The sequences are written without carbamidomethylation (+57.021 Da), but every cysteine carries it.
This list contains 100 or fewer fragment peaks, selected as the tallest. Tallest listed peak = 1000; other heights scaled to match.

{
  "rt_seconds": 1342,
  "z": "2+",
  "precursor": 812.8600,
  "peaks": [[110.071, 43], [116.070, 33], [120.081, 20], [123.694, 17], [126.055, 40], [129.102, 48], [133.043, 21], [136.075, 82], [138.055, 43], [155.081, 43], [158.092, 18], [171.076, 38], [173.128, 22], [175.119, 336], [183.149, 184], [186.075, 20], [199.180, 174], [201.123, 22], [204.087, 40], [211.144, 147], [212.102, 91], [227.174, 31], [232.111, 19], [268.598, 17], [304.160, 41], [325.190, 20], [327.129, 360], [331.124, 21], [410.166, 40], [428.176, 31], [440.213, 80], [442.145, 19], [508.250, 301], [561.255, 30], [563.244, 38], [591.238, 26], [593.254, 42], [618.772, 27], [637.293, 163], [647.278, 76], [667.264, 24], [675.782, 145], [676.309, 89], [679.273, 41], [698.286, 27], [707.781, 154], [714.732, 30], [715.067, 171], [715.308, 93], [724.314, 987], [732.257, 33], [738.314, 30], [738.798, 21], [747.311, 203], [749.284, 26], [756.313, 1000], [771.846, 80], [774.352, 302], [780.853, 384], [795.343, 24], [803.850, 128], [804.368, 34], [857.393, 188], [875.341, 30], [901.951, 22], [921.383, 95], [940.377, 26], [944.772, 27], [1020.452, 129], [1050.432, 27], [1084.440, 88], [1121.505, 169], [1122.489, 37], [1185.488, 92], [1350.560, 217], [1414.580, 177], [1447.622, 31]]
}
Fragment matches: [(175.119, "y1"), (304.160, "y2"), (508.250, "y4"), (637.293, "y5"), (774.352, "y6"), (921.383, "y7"), (1084.440, "y8"), (1185.488, "y9"), (593.254, "y9^2+"), (679.273, "y11^2+"), (1414.580, "y12"), (707.781, "y12^2+"), (756.313, "y13^2+"), (211.144, "b2"), (325.190, "b4"), (440.213, "b5"), (158.092, "y1-NH3"), (857.393, "y7-CH4SO"), (1020.452, "y8-CH4SO"), (1121.505, "y9-CH4SO"), (561.255, "y9-CH4SO^2+"), (647.278, "y11-CH4SO^2+"), (1350.560, "y12-CH4SO"), (1447.622, "y13-CH4SO"), (724.314, "y13-CH4SO^2+"), (747.311, "y13-H2O^2+"), (183.149, "a2"), (780.853, "precursor-CH4SO^2+"), (803.850, "precursor-H2O^2+"), (155.081, "PG internal"), (212.102, "PGG internal"), (327.129, "PGGD internal"), (331.124, "GGDT internal"), (428.176, "PGGDT internal"), (591.238, "PGGDTY internal"), (110.071, "H immonium"), (120.081, "F immonium"), (136.075, "Y immonium")]
Possible identities:
- LPGGDTYM(+15.99)HEGFER [0.99]
Modified residues: oxidation on M8
Molecular formula: C70H101N19O24S
Theoretical neutral mass: 1623.6988 Da
Intensity explained: 79%
Backbone bonds with an ion: 12 of 13
From protein: Anthrax toxin receptor 1 (ANTXR1, Q9H6X2)
Location: 113-126
Organism: Homo sapiens
Precursor neutral mass: 1623.705 Da
Residues the ladder does not order: G11-F12

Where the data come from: Sample from Homo sapiens. Experimental condition: material: urine; clinical group: healthy; extract: protein fraction (ultrafiltration retentate, digested); fraction: fraction 6; method: LC-MS/MS, Q Exactive. Precursors were fragmented using HCD.